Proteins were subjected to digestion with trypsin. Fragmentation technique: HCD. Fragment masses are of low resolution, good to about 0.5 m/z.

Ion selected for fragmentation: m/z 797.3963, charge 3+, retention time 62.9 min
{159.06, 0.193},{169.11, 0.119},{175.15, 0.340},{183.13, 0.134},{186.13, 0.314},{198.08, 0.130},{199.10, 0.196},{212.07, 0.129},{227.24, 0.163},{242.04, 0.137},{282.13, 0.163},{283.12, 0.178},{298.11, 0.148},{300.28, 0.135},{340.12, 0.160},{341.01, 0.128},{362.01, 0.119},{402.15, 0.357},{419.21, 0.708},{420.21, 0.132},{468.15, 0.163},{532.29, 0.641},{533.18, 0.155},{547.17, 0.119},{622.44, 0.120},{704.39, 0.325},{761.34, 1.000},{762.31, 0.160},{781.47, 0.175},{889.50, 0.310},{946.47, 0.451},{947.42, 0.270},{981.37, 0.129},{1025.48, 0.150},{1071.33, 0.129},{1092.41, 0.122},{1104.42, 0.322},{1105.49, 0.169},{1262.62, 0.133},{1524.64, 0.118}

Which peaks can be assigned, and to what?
{"y1 +R": 175.15, "y3 +PF": 419.21, "y4 +I": 532.29, "y6 +GD": 704.39, "y7 +G": 761.34, "y8 +Q": 889.50, "y9 +G": 946.47, "y11 +GT": 1104.42, "y13 +GT": 1262.62, "y15 +DF": 1524.64, "b2 +GK": 186.13, "b3 +N": 300.28, "b4 2+ +P": 199.10, "b9": 981.37, "b2-NH3": 169.11, "b3-H2O": 282.13, "b3-NH3": 283.12, "y3 isotope": 420.21, "y4 isotope": 533.18, "y7 isotope": 762.31, "y9 isotope": 947.42, "y11 isotope": 1105.49}

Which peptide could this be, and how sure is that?
GKNPELQVDFGTGTGQGGDIPFR (confident, 99%)

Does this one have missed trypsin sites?
The sequence shows 1: after K2.

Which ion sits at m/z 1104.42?
The ion observed at m/z 1104.42 is y11. It represents the last 11 residues (GTGQGGDIPFR), charge 1+.

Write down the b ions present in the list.
b2, b3, b4 and b9.

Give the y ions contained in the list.
y1, y3, y4, y6, y7, y8, y9, y11, y13 and y15.